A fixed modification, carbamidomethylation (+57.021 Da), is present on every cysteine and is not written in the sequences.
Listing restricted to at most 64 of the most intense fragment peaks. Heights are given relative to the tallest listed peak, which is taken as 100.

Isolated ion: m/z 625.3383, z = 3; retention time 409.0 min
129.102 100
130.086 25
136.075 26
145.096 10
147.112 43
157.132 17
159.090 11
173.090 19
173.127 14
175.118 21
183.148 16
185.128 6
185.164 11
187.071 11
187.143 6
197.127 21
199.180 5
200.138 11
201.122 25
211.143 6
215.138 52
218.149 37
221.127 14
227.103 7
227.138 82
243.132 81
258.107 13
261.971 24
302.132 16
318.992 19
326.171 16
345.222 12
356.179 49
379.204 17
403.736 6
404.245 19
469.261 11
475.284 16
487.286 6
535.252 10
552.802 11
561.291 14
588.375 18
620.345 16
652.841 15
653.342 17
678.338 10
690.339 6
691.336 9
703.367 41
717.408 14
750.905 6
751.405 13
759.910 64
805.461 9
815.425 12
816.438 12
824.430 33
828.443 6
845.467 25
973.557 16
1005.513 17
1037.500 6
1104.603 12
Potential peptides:
1) [Acetyl]-ALELTAEMKQELASVAK - 99%
Mods: acetylation on the N-terminus | Formula: C81H140N20O28S | Calculated mass: 1872.9867 Da | Error: +3.4 ppm | Bond coverage: 13 of 16 | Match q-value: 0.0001 | Measured neutral mass: 1872.993 Da | Residues whose order the peaks leave open: A1-L2, A6-E7, S14-V15
Explained peaks: y1+ (147.112) | y2+ (218.149) | y4+ (404.245) | y5+ (475.284) | y6+ (588.375) | y7+ (717.408) | y8+ (845.467) | y9+ (973.557) | y9++ (487.286) | y10+ (1104.603) | y10++ (552.802) | y12++ (652.841) | y13++ (703.367) | y14++ (759.910) | y15++ (824.430) | b2+ (227.138) | b3+ (356.179) | b4+ (469.261) | y1-H2O+ (129.102) | y1-NH3+ (130.086) | y2-H2O+ (200.138) | y2-NH3+ (201.122) | y8-NH3+ (828.443) | y14-H2O++ (750.905) | y14-NH3++ (751.405) | y15-H2O++ (815.425) | int TA-CO (145.096) | int LA-CO (157.132) | int TA (173.090) | int LA (185.128) | int LT-CO (187.143) | int LT-H2O (197.127) | int LT (215.138) | int LE (243.132) | int QE (258.107) | int TAE (302.132) | y12++ iso1 (653.342)

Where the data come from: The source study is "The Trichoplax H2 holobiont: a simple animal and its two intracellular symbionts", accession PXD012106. Origin (species): Trichoplax sp. H2. Conditions of this sample: material: whole animals. Proteins were proteolysed with trypsin. The instrument in this experiment was Q Exactive; ions were fragmented by HCD.